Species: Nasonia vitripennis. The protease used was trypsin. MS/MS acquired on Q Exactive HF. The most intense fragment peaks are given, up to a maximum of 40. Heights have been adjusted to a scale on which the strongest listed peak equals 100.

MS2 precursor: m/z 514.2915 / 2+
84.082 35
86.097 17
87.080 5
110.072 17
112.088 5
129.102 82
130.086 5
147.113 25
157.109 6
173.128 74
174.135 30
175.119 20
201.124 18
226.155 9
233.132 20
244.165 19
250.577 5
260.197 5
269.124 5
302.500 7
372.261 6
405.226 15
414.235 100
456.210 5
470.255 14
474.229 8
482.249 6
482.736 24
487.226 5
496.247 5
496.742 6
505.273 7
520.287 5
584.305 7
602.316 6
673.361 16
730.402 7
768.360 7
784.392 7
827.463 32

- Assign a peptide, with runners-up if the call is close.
  SLPKDDKPK
P(correct): 99%

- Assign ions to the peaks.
  147.113  y1
244.165  y2
372.261  y3
602.316  y5
827.463  y7
414.235  y7(2+)
201.124  b2
129.102  y1-H2O
130.086  y1-NH3
226.155  y2-H2O
584.305  y5-H2O
405.226  y7-H2O(2+)
173.128  a2
456.210  internal PKDD
84.082  imm(K-NH3)
86.097  imm(L/I)

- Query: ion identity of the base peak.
  Ion y7(2+) is the peak at m/z 414.235: the last 7 residues (PKDDKPK), charge 2+.

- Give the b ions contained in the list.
  b2.

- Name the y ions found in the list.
  y1, y2, y3, y5 and y7.